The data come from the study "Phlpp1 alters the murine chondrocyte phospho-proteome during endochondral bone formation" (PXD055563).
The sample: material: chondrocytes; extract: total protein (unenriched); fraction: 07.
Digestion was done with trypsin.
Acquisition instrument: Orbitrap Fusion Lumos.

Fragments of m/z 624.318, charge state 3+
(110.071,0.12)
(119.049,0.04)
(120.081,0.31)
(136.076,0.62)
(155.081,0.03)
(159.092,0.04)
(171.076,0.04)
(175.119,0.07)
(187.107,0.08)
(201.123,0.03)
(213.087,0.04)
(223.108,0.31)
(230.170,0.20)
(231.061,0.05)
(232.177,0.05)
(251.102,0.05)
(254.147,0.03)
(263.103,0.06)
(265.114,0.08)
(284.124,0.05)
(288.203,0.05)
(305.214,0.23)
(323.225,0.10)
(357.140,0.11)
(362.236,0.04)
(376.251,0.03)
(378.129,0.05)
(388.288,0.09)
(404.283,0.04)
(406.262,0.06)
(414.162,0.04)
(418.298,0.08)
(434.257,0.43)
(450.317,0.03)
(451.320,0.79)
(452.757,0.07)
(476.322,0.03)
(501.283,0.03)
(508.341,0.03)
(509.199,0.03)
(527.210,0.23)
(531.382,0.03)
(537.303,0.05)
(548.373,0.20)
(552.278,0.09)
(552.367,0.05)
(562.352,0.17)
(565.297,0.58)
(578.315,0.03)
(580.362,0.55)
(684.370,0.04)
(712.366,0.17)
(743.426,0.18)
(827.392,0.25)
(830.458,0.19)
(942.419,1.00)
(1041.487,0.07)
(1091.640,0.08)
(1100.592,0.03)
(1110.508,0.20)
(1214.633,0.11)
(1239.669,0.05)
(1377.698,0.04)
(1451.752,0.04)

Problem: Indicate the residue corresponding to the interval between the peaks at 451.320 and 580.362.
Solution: Subtraction gives 129.042, which matches the residue mass of glutamate (E) (129.043).

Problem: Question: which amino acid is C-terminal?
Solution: Residue: lysine (K).

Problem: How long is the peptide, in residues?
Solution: It contains 10 residues.

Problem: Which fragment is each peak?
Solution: {"120.081": "F immonium", "136.076": "Y immonium", "187.107": "internal VS", "223.108": "internal SY-CO", "231.061": "internal DD", "251.102": "internal SY", "263.103": "internal FD", "305.214": "whole tag", "378.129": "internal FDD", "406.262": "a1", "434.257": "b1", "451.320": "y1", "537.303": "a2", "562.352": "y2-H2O", "565.297": "b2", "580.362": "y2", "684.370": "a3", "712.366": "b3", "743.426": "y3", "827.392": "b4", "830.458": "y4", "942.419": "b5", "1041.487": "b6", "1110.508": "b7-H2O"}

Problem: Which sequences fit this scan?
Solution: [TMTpro]-EMFDDVSYEK[TMTpro]
Reliability: secure

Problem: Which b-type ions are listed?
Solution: b1, b2, b3, b4, b5 and b6.

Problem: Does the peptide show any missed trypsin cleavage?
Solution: The peptide contains none.